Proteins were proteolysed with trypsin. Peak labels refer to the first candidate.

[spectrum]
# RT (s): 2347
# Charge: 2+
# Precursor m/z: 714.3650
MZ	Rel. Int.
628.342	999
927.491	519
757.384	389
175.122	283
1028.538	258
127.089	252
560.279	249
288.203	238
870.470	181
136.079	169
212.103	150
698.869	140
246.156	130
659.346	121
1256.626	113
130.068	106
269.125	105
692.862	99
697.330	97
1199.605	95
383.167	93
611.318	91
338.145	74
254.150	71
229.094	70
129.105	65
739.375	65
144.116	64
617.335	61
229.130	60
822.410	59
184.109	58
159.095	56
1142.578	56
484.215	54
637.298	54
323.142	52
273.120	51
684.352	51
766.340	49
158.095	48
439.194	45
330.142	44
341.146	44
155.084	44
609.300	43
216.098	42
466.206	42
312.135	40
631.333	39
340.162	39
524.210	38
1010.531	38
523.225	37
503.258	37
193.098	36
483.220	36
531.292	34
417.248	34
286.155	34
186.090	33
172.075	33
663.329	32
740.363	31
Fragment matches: 288.203 -> y2+ | 417.248 -> y3+ | 531.292 -> y4+ | 628.342 -> y5+ | 757.384 -> y6+ | 870.470 -> y7+ | 927.491 -> y8+ | 1028.538 -> y9+ | 1142.578 -> y10+ | 1199.605 -> y11+ | 1256.626 -> y12+ | 229.130 -> b2+ | 286.155 -> b3+ | 611.318 -> y5-NH3+ | 739.375 -> y6-H2O+ | 740.363 -> y6-NH3+ | 1010.531 -> y9-H2O+ | 212.103 -> b2-NH3+ | 269.125 -> b3-NH3+ | 383.167 -> b4-NH3+ | 484.215 -> b5-NH3+ | 144.116 -> a1+ | 216.098 -> int(NT) | 229.094 -> int(GGN) | 273.120 -> int(GNT) | 330.142 -> int(GGNT) | 341.146 -> int(EPN)
Best hit: K[Carbamyl]GGNTGLEPNEIR
Confidence: 0.75
Next best: [Carbamyl]-KGGNTGLEPNEIR [0.10]
Same sequence; the site is what is uncertain.
Protein match: K Homology domain-containing protein (PTSG_00962, F2TY00)
Position in protein: 1055-1067
Taxon: Salpingoeca rosetta
Neutral mass: 1426.715 Da